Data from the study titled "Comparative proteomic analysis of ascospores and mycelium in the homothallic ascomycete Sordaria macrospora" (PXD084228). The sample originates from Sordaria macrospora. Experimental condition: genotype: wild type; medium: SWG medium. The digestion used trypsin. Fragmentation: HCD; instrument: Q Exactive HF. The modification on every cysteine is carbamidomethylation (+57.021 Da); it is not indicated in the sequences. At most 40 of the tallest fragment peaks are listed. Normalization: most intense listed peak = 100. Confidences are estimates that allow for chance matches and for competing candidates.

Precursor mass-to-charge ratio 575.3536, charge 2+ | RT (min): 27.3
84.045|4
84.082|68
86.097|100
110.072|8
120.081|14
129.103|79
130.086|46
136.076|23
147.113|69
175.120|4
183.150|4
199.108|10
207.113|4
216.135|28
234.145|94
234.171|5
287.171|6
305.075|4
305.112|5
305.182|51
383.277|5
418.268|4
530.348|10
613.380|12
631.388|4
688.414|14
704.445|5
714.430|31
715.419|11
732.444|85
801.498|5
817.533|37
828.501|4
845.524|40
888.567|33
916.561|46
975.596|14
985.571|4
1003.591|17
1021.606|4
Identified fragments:
- y(1) +K, 147.113
- y(2) +S, 234.145
- y(3) +A, 305.182
- y(4) +I, 418.268
- b(3) +RLI, 383.277
- b(4) +F, 530.348
- b(5) +T, 631.388
- b(6) +T, 732.444
- b(7) +I, 845.524
- b(8) +A, 916.561
- b(9) +S, 1003.591
- y(1)-H2O, 129.103
- y(1)-NH3, 130.086
- y(2)-H2O, 216.135
- y(3)-H2O, 287.171
- y(9)-H2O, 975.596
- b(5)-H2O, 613.380
- b(6)-H2O, 714.430
- b(6)-NH3, 715.419
- b(7)-NH3, 828.501
- a(6), 704.445
- a(7), 817.533
- a(8), 888.567
- immonium K-NH3, 84.082
- immonium L/I, 86.097
- immonium F, 120.081
Suggested sequence: RLIFTTIASK - firm, 99%
Mods: none | Theoretical neutral mass: 1148.6917 Da | Bonds covered: 7 of 9 | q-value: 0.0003 | From protein: 26S proteasome regulatory subunit 6B homolog (SMACR_03700, A0A8S9A389) | Residues whose order the peaks leave open: R1-I3